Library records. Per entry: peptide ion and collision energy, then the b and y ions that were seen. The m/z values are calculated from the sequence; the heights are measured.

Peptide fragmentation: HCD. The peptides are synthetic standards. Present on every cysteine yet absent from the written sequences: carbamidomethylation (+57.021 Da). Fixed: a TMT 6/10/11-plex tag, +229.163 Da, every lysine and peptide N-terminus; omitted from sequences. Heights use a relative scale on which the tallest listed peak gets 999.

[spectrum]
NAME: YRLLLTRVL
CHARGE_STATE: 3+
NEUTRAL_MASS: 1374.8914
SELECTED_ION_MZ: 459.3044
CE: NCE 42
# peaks
    601.4032 <999> (y5+)
    488.3191 <972> (y4+)
    275.1710 <666> (b2++)
    388.2550 <546> (b4++)
    714.4872 <466> (y6+)
    393.2336 <440> (b1+)
    444.7971 <373> (b5++)
    495.3209 <266> (b6++)
    827.5713 <186> (y7+)
    132.1019 <173> (y1+)
    231.1703 <133> (y2+)
    331.7130 <133> (b3++)
    387.2714 <133> (y3+)
    301.2052 <93> (y5++)
    989.6345 <53> (b6+)
    492.3398 <40> (y8++)
    549.3347 <40> (b2+)
    775.5027 <40> (b4+)
    888.5869 <27> (b5+)
    573.3715 <13> (b7++)

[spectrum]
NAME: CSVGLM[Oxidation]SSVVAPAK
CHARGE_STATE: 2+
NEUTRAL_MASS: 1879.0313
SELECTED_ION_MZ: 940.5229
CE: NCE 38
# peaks
    544.3656 <999> (y3+)
    376.2757 <509> (y1+)
    615.4027 <460> (y4+)
    633.3228 <300> (b4+)
    477.2329 <280> (b2+)
    746.4068 <250> (b5+)
    390.2009 <240> (b1+)
    576.3013 <240> (b3+)
    714.4711 <140> (y5+)
    447.3128 <60> (y2+)
    980.4742 <60> (b7+)
    813.5396 <50> (y6+)
    987.6036 <50> (y8+)
    1067.5062 <40> (b8+)
    893.4422 <30> (b6+)
    1166.5747 <30> (b9+)
    1336.6802 <30> (b11+)
    1265.6431 <20> (b10+)

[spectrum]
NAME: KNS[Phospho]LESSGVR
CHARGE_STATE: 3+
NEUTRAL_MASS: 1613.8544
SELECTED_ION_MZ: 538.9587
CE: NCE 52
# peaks
    175.1190 <999> (y1+)
    505.2729 <330> (y5+)
    351.2392 <180> (b2++)
    418.2408 <120> (y4+)
    634.3155 <110> (y6+)
    294.2177 <100> (b1++)
    747.3995 <90> (y7+)
    331.2088 <80> (y3+)
    274.1874 <50> (y2+)
    701.4710 <40> (b2+)

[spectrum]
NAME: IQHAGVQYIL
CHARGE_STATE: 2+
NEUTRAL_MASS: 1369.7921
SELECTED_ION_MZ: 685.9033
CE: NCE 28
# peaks
    563.8140 <999> (b8++)
    482.2823 <679> (b7++)
    620.3560 <360> (b9++)
    343.2543 <120> (b1+)
    418.2530 <100> (b6++)
    835.4988 <70> (b6+)
    368.7188 <40> (b5++)
    608.3718 <40> (b3+)
    679.4089 <40> (b4+)
    963.5573 <40> (b7+)
    245.1860 <20> (y2+)
    736.4304 <20> (b5+)
    1126.6206 <20> (b8+)
    471.3128 <10> (b2+)
    536.3079 <10> (y4+)

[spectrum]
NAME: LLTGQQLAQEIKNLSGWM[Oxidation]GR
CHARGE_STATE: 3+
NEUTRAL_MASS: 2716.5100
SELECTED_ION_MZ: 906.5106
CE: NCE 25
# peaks
    1188.1388 <999> (y19++)
    343.2543 <666> (b1+)
    456.3383 <666> (b2+)
    703.8924 <666> (y10++)
    891.5481 <666> (b12++)
    1005.1116 <666> (b14++)
    1131.5968 <666> (y18++)
    870.5247 <333> (b6+)
    1048.6276 <333> (b15++)
    1081.0729 <333> (y17++)

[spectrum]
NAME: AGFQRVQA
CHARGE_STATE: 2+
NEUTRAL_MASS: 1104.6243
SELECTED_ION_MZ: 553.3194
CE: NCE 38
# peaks
    505.2972 <999> (b3+)
    395.2321 <803> (b5++)
    805.4315 <500> (y7+)
    633.3558 <402> (b4+)
    358.2288 <348> (b2+)
    508.7956 <326> (b7++)
    301.2073 <282> (b1+)
    317.1819 <217> (y3+)
    444.7663 <174> (b6++)
    218.1135 <163> (y2+)
    748.4100 <130> (y6+)
    601.3416 <119> (y5+)
    473.2831 <54> (y4+)

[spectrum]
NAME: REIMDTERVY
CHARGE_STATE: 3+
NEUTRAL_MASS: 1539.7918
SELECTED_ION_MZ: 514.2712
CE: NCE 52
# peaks
    437.7363 <999> (b5++)
    193.6393 <490> (b1++)
    258.1606 <450> (b2++)
    667.3409 <280> (y5+)
    874.4654 <230> (b5+)
    437.2507 <210> (y3+)
    515.3139 <190> (b2+)
    182.0812 <160> (y1+)
    380.2229 <150> (b4++)
    782.3679 <140> (y6+)
    386.2713 <130> (b1+)
    314.7026 <120> (b3++)
    566.2933 <100> (y4+)
    628.3979 <100> (b3+)
    488.2602 <70> (b6++)
    759.4385 <70> (b4+)
    281.1496 <60> (y2+)
    913.4084 <60> (y7+)
    552.7815 <50> (b7++)

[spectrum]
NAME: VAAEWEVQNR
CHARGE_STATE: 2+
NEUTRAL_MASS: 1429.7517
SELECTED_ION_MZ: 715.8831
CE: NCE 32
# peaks
    1102.5276 <999> (y9+)
    915.4774 <919> (b6+)
    329.2386 <889> (b1+)
    600.3555 <789> (b4+)
    516.2889 <619> (y4+)
    831.4108 <500> (y6+)
    400.2757 <490> (b2+)
    175.1190 <460> (y1+)
    786.4348 <400> (b5+)
    1014.5458 <350> (b7+)
    1031.4905 <340> (y8+)
    471.3128 <330> (b3+)
    960.4534 <220> (y7+)
    1256.6472 <160> (b9+)
    645.3315 <130> (y5+)
    1142.6044 <130> (b8+)
    417.2205 <120> (y3+)
    289.1619 <100> (y2+)